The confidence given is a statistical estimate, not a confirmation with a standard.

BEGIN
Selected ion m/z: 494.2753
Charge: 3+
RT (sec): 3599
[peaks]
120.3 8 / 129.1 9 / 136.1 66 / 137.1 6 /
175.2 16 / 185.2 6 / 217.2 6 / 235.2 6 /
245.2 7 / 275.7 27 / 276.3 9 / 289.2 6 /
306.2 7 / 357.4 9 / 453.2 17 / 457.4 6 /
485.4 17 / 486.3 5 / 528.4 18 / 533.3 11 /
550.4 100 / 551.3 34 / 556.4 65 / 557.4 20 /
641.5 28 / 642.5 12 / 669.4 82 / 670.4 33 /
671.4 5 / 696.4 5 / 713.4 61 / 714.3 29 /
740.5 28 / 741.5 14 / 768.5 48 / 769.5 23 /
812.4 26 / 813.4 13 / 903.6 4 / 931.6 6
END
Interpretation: RGISAALVYPFMR
Match confidence: 99%
Modifications: none; Elemental formula: C68H109N19O16S; Precursor mass error: +1.4 ppm; Intensity explained: 83%; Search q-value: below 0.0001; Protein: DENN domain-containing protein 2B (Dennd2b, Q924W7); Organism: Mus musculus; Observed mass: 1479.804 Da; Order not fixed by the main ion series: R1-A5
Assigned peaks: y1 +R = 175.2, y2 +M = 306.2, y3 +F = 453.2, y4 +P = 550.4, y4 2+ = 275.7, y5 +Y = 713.4, y5 2+ = 357.4, y6 +V = 812.4, b5 = 485.4, b6 +A = 556.4, b7 +L = 669.4, b8 +V = 768.5, b9 +Y = 931.6, y2-NH3 = 289.2, y4-NH3 = 533.3, y5-NH3 = 696.4, a1 = 129.1, Imm-F = 120.3, Imm-Y = 136.1, b5 13C = 486.3, y4 13C = 551.3, b6 13C = 557.4, b7 13C = 670.4, y5 13C = 714.3, b8 13C = 769.5, y6 13C = 813.4

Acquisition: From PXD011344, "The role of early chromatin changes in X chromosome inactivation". The sample comes from Mus musculus. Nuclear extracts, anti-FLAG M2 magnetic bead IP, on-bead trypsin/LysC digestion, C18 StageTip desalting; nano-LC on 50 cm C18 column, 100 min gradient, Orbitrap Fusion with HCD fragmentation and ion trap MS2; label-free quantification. Digested with trypsin. The mass spectrometer used was Orbitrap Fusion, with HCD as the fragmentation method. Low-resolution MS/MS; allow 0.5 m/z on fragment masses.